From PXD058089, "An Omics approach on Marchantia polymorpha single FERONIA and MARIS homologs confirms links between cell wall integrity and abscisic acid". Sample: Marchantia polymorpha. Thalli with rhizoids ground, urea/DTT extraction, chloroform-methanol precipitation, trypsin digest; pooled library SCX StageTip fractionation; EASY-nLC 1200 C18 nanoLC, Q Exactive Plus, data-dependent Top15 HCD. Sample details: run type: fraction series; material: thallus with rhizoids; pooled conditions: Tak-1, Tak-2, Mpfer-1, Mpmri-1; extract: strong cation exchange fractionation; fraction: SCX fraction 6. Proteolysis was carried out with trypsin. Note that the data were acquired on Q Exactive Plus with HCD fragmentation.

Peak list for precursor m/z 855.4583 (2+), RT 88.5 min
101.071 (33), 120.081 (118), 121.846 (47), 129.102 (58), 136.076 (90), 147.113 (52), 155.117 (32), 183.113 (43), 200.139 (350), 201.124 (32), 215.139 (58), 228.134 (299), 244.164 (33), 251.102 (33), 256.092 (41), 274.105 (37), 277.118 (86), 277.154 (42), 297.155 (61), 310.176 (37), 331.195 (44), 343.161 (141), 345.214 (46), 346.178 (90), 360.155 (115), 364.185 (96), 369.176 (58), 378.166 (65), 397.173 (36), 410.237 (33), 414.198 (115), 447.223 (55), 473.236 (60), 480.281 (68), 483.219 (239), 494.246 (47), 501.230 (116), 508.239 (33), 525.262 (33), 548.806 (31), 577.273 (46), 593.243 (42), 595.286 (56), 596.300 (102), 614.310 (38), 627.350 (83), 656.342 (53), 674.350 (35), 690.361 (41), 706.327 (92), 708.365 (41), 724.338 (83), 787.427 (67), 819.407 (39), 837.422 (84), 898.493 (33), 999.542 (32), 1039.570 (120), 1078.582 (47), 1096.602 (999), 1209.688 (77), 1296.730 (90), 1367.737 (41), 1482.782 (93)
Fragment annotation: 147.113 y1, 310.176 y2, 480.281 y4, 627.350 y5, 999.542 y9, 1096.602 y10, 548.806 y10 2+, 1209.688 y11, 1296.730 y12, 1482.782 y14, 228.134 b2, 343.161 b3, 414.198 b4, 501.230 b5, 614.310 b6, 129.102 y1-H2O, 1078.582 y10-H2O, 397.173 b4-NH3, 483.219 b5-H2O, 596.300 b6-H2O, 200.139 a2, 473.236 a5, 183.113 internal-SI-H2O, 201.124 internal-SI, 215.139 internal-TI, 256.092 internal-DAS-H2O, 274.105 internal-DAS, 277.154 internal-IY, 120.081 Imm-F, 136.076 Imm-Y
What it could be:
1) NIDASIPTGTIFGIYK, probability 99%
Elemental formula: C79H124N18O24 | Theoretical neutral mass: 1708.9036 Da | Precursor error: -0.9 ppm | Explained intensity: 65% | Bonds covered: 10 of 15 | Precursor neutral mass: 1708.902 Da | Residues the ladder does not order: N1-I2, T8-I11, G13-I14